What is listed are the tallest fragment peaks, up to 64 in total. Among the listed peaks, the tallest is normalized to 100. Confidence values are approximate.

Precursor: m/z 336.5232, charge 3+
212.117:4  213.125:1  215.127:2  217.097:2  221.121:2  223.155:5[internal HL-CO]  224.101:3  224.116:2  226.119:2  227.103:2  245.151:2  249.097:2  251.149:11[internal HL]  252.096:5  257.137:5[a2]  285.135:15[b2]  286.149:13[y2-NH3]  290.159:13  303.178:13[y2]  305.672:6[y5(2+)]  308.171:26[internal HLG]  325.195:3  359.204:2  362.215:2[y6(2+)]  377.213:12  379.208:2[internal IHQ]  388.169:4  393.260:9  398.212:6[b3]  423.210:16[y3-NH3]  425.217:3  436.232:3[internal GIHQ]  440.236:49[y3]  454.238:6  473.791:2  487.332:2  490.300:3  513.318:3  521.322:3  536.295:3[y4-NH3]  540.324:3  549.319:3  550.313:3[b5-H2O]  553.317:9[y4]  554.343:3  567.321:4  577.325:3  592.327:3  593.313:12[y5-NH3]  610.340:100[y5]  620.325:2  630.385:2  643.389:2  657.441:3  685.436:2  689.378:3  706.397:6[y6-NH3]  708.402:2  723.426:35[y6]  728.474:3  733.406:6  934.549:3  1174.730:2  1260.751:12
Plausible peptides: {"FHLGIHQR": "99%"}
Molecular formula: C46H70N16O10 | Theoretical neutral mass: 1006.5461 Da | Error: +1.7 ppm | Intensity explained: 69% | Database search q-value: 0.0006 | Precursor neutral mass: 1006.548 Da

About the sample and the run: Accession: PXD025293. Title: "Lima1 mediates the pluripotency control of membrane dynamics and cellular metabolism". Taxonomy: Mus musculus. Experimental condition: treatment: proximity-dependent biotinylation of Lima1 interactors; extract: anti-biotin antibody enrichment of biotinylated peptides. Enzyme used for proteolysis: trypsin. The data come from timsTOF Pro. Where isotope peaks gave a fragment's charge, it was converted to its singly charged m/z.